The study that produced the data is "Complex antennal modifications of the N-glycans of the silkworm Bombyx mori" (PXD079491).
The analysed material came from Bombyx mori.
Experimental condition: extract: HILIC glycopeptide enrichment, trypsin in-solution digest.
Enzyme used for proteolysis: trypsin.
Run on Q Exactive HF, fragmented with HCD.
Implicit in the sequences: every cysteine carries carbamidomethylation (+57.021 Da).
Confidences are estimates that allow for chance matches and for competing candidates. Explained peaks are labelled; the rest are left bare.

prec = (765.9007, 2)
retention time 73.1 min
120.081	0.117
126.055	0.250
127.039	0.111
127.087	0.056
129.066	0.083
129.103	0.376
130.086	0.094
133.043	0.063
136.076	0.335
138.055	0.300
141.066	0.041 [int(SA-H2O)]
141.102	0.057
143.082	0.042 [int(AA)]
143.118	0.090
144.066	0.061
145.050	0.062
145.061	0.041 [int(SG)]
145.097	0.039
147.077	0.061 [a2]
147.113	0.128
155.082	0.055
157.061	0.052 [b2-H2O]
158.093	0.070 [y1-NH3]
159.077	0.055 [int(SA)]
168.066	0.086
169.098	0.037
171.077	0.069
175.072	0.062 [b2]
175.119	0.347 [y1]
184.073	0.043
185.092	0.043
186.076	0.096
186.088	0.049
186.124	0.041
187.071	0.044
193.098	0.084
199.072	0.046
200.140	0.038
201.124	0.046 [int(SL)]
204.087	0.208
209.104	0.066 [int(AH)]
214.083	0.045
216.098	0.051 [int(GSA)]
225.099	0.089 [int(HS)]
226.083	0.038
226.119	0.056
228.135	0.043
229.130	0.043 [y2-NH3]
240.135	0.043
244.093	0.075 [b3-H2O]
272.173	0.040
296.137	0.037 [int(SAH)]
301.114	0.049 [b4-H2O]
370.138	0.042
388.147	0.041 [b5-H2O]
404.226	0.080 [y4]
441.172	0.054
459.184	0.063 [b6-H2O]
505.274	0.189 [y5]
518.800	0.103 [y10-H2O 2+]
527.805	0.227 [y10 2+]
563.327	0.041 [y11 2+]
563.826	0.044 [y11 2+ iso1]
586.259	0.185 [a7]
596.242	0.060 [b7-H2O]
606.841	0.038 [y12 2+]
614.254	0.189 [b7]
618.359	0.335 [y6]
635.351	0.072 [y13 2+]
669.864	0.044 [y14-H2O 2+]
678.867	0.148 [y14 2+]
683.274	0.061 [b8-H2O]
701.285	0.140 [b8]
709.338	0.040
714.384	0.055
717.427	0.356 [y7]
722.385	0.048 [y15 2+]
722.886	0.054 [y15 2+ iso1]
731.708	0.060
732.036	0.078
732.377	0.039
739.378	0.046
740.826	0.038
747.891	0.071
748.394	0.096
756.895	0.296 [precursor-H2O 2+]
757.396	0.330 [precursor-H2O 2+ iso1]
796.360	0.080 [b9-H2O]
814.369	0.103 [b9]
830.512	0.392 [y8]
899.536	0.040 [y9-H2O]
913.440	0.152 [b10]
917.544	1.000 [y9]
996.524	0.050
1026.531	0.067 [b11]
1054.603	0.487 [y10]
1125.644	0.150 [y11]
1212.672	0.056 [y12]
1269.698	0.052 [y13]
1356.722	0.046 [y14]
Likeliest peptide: SSSGSAHSLVITSAAR [very high]
PTMs: none
Chemical formula: C62H107N21O24
Theoretical neutral mass: 1529.7798 Da
Explained intensity: 63%
Backbone bonds with an ion: 13 of 15
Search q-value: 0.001
Measured neutral mass: 1529.787 Da
Cleavage: one end was not made by the enzyme
Order not fixed by the main ion series: S13-A15